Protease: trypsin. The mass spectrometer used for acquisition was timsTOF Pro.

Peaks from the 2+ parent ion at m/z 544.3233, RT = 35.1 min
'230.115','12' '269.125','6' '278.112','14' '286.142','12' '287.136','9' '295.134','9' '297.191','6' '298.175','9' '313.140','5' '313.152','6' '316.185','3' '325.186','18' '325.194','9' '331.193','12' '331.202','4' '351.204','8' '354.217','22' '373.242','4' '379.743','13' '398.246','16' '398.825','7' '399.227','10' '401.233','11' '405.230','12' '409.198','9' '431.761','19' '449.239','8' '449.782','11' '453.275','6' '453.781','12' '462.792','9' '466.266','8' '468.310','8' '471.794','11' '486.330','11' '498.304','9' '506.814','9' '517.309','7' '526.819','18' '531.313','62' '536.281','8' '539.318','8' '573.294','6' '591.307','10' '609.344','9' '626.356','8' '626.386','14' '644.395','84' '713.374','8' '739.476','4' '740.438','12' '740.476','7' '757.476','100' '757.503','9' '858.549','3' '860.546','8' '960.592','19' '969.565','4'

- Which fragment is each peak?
  * 230.115 = b3
* 298.175 = int. LSP
* 313.152 = b4-H2O
* 316.185 = int. TTL
* 331.202 = y3
* 506.814 = y10-H2O++
* 531.313 = y5
* 539.318 = b6-H2O
* 626.356 = b7-H2O
* 626.386 = y6-H2O
* 644.395 = y6
* 739.476 = y7-H2O
* 757.476 = y7

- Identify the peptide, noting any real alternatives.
  GATTLLSLSPK
Match confidence: secure
Also possible: -

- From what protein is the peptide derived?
  Type I restriction modification DNA specificity domain-containing protein (BruAb2_0392, Q578W3), residues 142 to 152.

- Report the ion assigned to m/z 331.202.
  That peak, m/z 331.202, is y3: the last 3 residues (SPK), charge 1+.